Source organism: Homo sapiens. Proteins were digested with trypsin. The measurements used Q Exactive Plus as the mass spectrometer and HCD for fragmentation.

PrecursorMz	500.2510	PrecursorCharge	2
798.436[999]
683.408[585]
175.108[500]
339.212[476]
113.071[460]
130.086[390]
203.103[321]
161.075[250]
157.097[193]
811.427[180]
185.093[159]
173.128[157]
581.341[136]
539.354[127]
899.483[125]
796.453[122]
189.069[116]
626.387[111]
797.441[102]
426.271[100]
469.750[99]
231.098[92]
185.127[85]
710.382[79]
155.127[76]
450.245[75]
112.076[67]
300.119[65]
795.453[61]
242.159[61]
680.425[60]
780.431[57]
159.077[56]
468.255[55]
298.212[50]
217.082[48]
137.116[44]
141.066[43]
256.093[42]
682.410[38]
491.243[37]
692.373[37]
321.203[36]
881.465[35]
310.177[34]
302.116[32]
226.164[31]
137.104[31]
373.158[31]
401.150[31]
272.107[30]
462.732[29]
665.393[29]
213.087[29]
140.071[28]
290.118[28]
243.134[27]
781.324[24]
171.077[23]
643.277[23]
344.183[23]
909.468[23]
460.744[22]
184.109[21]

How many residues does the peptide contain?
It contains 9 residues.

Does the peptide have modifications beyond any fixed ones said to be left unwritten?
Yes, modified as follows: a heavy SILAC label on K9.

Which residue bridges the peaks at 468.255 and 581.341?
A residue mass of 113.084, that of leucine or isoleucine (L/I), matches the observed gap of 113.086.

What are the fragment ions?
y1-H2O 137.116, y1 155.127, a2 161.075, b2 189.069, y2 242.159, b3-H2O 272.107, b3 290.118, y3-H2O 321.203, y3 339.212, int(TEL) 344.183, b4-H2O 401.150, y4-H2O 450.245, y8-H2O^2 462.732, y4 468.255, prec-H2O^2 491.243, y5 581.341, b6-H2O 643.277, y6-H2O 692.373, y6 710.382, y7 811.427

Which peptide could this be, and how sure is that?
1) GMTELEPSK(+8) [0.99]

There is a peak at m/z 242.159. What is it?
The peak at m/z 242.159 comes from y2, that is, the last 2 residues (SK), charge 1+.